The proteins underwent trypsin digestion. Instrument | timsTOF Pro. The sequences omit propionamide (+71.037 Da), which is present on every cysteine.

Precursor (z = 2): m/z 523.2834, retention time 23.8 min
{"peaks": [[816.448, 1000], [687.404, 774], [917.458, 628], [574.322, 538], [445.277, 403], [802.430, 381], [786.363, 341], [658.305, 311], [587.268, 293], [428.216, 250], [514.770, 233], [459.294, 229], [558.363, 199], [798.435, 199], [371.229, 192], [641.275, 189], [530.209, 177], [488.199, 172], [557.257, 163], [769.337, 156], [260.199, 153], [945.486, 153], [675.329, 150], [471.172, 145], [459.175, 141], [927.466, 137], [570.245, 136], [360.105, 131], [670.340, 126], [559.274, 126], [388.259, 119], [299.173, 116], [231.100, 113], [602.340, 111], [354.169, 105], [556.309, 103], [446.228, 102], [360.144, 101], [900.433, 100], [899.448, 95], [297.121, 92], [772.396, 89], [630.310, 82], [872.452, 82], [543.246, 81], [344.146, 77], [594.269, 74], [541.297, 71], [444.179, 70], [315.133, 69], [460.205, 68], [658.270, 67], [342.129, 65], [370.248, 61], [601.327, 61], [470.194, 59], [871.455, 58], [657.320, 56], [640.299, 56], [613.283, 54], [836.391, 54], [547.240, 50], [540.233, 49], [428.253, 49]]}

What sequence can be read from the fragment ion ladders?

The precursor at m/z 523.2834, charge 2+, has a neutral mass of 1044.552 Da.

From a start of water plus a proton (19.018), the y ions read from the C-terminal end:
y2 260.199: +241.181 = a mass that would fit K + L/I
y3 388.259: +128.060 = Q
y4 459.294: +71.035 = A
y5 558.363: +99.069 = V
y6 687.404: +129.041 = E
y7 802.430: +115.026 = D
y8 917.458: +115.028 = D
Subtract the last y ion from the whole peptide (MH+): 128.10 = K

b ions: N-terminus first, starting mass one proton (1.007):
b? 488.199: +487.192 = a gap that this step does not resolve
b? 587.268: +99.069 = V
b? 658.305: +71.037 = A
b? 786.363: +128.058 = Q
b? 899.448: +113.085 = L/I
Whole peptide (MH+, less water) minus the last b ion: 128.10 = K

The sequence assigned to this spectrum is KDDEVAQLK, and its computed mass is 1044.545 Da. The ladders do not distinguish L from I.

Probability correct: 99%
Peaks accounted for: y6 687.404, y8 917.458, y7 802.430, b7 786.363, b6 658.305, b5 587.268, int(EVAQ) 428.216, prec-NH3^2 514.770, y4 459.294, y5 558.363, y3-NH3 371.229, b6-NH3 641.275, b4 488.199, b7-NH3 769.337, y2 260.199, b4-NH3 471.172, int(DDEV) 459.175, b5-NH3 570.245, int(DDE) 360.105, a5 559.274, y3 388.259, int(VAQ) 299.173, y8-NH3 900.433, b8 899.448, a6 630.310, int(DEV) 344.146, a4 460.205, b3-NH3 342.129, y3-H2O 370.248, a8 871.455, b6-H2O 640.299